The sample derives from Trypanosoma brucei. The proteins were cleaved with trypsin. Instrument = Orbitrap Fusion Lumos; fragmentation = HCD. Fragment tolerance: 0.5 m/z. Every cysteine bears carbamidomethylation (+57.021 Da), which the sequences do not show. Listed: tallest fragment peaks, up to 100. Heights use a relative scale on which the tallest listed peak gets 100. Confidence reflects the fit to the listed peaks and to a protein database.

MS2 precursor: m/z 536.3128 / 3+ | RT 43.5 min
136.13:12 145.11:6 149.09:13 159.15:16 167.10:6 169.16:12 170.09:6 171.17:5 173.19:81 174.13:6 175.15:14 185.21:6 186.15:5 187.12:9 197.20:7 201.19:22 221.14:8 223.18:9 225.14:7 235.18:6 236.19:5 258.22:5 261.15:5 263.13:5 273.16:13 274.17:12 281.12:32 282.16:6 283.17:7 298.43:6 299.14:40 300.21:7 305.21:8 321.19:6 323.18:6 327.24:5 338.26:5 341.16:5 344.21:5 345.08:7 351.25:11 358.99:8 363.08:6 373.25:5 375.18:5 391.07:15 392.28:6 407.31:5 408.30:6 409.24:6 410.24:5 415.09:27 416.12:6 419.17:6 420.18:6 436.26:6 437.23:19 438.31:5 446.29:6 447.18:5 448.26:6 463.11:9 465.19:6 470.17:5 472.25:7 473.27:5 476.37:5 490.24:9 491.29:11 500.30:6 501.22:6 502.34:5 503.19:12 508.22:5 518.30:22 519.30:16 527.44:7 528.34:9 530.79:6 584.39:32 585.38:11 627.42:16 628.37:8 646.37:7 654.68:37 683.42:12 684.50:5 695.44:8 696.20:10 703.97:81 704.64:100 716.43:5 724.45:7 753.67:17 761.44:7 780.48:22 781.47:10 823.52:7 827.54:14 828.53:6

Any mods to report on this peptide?
No, none to report.

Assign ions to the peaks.
mz,ion
175.15,y(1)+ +R
338.26,y(2)+ +Y
437.23,y(3)+ +V
584.39,y(4)+ +F
683.42,y(5)+ +V
780.48,y(6)+ +P
654.68,y(10)++
703.97,y(11)++ +V
753.67,y(12)++ +V
201.19,b(2)+ +TV
827.54,b(7)+
463.11,b(8)++ +P
173.19,a(2)+
391.07,y(6)++ or b(10)+++
136.13,imm Y
159.15,imm W
438.31,y(3)+ M+1
585.38,y(4)+ M+1
684.50,y(5)+ M+1
781.47,y(6)+ M+1
828.53,b(7)+ M+1

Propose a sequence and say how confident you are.
TVVWRGKPVFVYR (0.99)

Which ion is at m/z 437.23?
The peak at m/z 437.23 comes from y(3)+, that is, the last 3 residues (VYR), charge 1+.

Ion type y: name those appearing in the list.
y1, y2, y3, y4, y5, y6, y10, y11 and y12.

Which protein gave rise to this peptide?
Reiske iron-sulfur protein, mitochondrial (Tb09.211.4700, Q38D40), residues 186 to 198.